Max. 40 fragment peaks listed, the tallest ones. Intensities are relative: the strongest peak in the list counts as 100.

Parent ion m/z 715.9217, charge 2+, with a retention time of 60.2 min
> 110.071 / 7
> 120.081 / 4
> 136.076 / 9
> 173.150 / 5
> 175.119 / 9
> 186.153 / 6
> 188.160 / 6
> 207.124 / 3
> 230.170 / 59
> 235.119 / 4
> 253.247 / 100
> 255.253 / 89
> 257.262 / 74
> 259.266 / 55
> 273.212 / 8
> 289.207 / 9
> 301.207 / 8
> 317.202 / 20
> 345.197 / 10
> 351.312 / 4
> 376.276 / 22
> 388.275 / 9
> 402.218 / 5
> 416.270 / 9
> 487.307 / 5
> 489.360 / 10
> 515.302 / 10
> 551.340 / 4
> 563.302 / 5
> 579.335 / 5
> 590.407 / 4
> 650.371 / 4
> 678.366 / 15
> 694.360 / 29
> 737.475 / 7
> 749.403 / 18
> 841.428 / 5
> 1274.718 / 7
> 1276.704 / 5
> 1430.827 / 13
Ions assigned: 376.276 (y1 +K(tmt)), 489.360 (y2 +L), 590.407 (y3 +T), 737.475 (y4 +F), 317.202 (b1 +(tmt)-S), 416.270 (b2 +V), 579.335 (b3 +Y), 694.360 (b4 +D), 841.428 (b5 +F), 289.207 (a1), 388.275 (a2), 551.340 (a3), 1430.827 (parent), 120.081 (imm(F)), 136.076 (imm(Y)), 230.170 (tag ion)
Assignment: (tmt)-SVYDFTLK(tmt)
Reliability: firm, 99%
Theoretical neutral mass: 1429.8223 Da | Matched intensity: 32% | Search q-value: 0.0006 | Protein: Glutathione peroxidase (KIW84_070886, A0A9D4VI11) | Protein's organism: Pisum sativum | Precursor neutral mass: 1429.829 Da | Order taken from the database: none

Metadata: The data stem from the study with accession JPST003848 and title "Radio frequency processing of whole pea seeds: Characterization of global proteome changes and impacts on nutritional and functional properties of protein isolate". The biological material was derived from Lathyrus oleraceus subsp. oleraceus. Sample details: material: seed protein isolate. Digestion was done with trypsin. What were the spectra measured on? Q Exactive.